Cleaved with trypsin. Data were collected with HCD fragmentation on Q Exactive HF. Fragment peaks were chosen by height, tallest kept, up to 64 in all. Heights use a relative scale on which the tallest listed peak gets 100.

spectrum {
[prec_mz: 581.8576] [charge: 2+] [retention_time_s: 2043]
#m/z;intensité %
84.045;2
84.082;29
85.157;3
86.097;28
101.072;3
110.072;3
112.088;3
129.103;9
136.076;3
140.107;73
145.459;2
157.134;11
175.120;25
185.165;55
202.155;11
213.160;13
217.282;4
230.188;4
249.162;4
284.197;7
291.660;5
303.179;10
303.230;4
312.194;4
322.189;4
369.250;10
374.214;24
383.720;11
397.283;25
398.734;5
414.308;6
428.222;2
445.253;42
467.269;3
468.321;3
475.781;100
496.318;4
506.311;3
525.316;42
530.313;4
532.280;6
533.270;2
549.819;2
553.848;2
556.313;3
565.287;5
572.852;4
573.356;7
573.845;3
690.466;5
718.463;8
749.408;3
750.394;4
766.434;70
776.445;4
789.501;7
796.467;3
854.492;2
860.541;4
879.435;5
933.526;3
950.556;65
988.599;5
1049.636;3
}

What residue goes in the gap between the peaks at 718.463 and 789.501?
They sit 71.038 apart, and that matches alanine (A) (residue mass 71.037).

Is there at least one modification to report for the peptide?
Yes; propionylation on K3 and propionylation on K4.

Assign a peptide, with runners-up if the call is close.
LVK(prop)K(prop)HAAQR
Confidence: very likely

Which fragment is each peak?
imm. Q-NH3 = 84.05, imm. L/I = 86.10, imm. Q = 101.07, imm. H = 110.07, imm. R-NH3 = 112.09, y(1) = 175.12, a(2) = 185.17, b(2) = 213.16, int(VK(prop)) = 284.20, y(5)²⁺ = 291.66, y(2) = 303.18, int(K(prop)H) = 322.19, int(K(prop)K(prop)) = 369.25, y(3) = 374.21, y(6)²⁺ = 383.72, b(3) = 397.28, y(4)-NH3 = 428.22, y(4) = 445.25, y(7)-NH3²⁺ = 467.27, int(VK(prop)K(prop)) = 468.32, y(7)²⁺ = 475.78, int(K(prop)K(prop)H) = 506.31, y(8)²⁺ = 525.32, y(5)-NH3 = 565.29, p-H2O²⁺ = 572.85, a(5) = 690.47, b(5) = 718.46, y(6)-NH3 = 749.41, y(6) = 766.43, b(6) = 789.50, b(7) = 860.54, y(7)-NH3 = 933.53, y(7) = 950.56, b(8) = 988.60